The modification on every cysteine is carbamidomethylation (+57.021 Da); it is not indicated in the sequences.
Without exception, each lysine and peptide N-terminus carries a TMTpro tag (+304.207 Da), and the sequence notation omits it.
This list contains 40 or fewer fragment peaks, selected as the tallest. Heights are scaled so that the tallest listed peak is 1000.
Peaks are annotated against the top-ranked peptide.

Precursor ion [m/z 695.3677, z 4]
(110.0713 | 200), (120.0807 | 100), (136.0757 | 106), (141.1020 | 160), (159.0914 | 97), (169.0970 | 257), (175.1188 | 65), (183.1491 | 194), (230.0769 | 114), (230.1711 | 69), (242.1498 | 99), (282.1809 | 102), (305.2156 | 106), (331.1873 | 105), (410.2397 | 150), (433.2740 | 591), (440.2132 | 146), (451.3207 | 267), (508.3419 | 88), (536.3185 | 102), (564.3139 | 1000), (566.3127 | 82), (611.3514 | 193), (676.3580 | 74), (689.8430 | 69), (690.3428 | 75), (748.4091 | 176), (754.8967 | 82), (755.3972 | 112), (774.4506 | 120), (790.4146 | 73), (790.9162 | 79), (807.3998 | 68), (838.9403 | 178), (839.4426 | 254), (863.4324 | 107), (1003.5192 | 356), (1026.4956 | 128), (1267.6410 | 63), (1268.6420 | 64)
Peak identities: b2 = 564.3139 | b1 = 433.2740 | b7 = 1003.5192 | y1 = 451.3207 | PA internal = 169.0970 | y11 2+ isotope = 839.4426 | H immonium = 110.0713 | y2 = 611.3514 | y11 2+ = 838.9403 | y3 = 748.4091 | PA-CO internal = 141.1020 | PALQ internal = 410.2397 | PIGGD internal = 440.2132 | y5 = 1026.4956 | b4 = 774.4506 | GGD internal = 230.0769 | y9 2+ isotope = 755.3972 | y4 = 863.4324 | tag ion = 305.2156 | Y immonium = 136.0757 | PAL internal = 282.1809 | a2 = 536.3185 | LQ internal = 242.1498 | y9 2+ = 754.8967 | y10 2+ isotope = 790.9162 | y8-NH3 2+ isotope = 690.3428 | y10 2+ = 790.4146 | y8-NH3 2+ = 689.8430 | y7 isotope = 1268.6420 | y7 = 1267.6410
Matches:
* QMPIGGDVPALQLQYDHCK (very high)
Modifications: only the fixed ones
Calculated monoisotopic mass: 2777.4490 Da
Backbone bonds with an ion: 13 of 18
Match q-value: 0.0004
Source protein: Utrophin (UTRN, P46939)
Protein positions: 2585-2603
Protein's organism: Homo sapiens
Order not shown by the fragments: P3-I4, G5-D7, L11-Q12, L13-Q14

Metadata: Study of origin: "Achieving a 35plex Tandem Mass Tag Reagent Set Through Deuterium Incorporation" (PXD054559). The sample was obtained from Homo sapiens. The sample: material: cells. Digestion enzyme: trypsin. Peptide fragmentation: HCD.